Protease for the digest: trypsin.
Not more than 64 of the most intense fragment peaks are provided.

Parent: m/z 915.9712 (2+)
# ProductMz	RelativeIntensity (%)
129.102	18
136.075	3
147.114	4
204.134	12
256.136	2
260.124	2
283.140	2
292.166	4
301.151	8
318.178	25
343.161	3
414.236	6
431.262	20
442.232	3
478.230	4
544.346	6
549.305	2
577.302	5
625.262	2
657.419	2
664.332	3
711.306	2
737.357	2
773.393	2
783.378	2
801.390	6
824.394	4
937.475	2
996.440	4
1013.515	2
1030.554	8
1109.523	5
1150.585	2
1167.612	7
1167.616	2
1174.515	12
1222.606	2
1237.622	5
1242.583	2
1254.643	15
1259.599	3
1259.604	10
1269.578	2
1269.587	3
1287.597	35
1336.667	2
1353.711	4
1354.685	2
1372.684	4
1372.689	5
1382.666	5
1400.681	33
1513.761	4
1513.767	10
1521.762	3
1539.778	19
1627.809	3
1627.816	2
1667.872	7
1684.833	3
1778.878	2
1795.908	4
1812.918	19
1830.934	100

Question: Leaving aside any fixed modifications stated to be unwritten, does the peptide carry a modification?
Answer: None.

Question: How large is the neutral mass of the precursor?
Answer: Result 1829.928 Da; calc: (m/z − 1.00728) × 2.

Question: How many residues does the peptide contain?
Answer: The peptide is 17 residues long.

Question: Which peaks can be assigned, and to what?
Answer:
y1 147.114
y2 204.134
y3 318.178
y4 431.262
y5 544.346
y10 1030.554
y11 1167.612
y12 1254.643
y13 1353.711
y15 1539.778
y16 1667.872
b2 292.166
b4 478.230
b5 577.302
b6 664.332
b7 801.390
b11 1174.515
b12 1287.597
b13 1400.681
b14 1513.767
b15 1627.809
b16 1684.833
y1-18 129.102
y3-17 301.151
y4-17 414.236
y11-17 1150.585
y12-17 1237.622
y15-18 1521.762
b7-18 783.378
b12-18 1269.587
b13-18 1382.666
a5 549.305
a7 773.393
a12 1259.604
a13 1372.689
prec 1830.934
immonium Y 136.075

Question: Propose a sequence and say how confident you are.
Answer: YKGEVSHDGSNLIINGK
Confidence: 0.99
Alternative assignments: none close

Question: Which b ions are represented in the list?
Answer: b2, b4, b5, b6, b7, b11, b12, b13, b14, b15 and b16.

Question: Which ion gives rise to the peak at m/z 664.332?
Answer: The signal at m/z 664.332 is annotated b6: the first 6 residues (YKGEVS), charge 1+.

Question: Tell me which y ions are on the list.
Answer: y1, y2, y3, y4, y5, y10, y11, y12, y13, y15 and y16.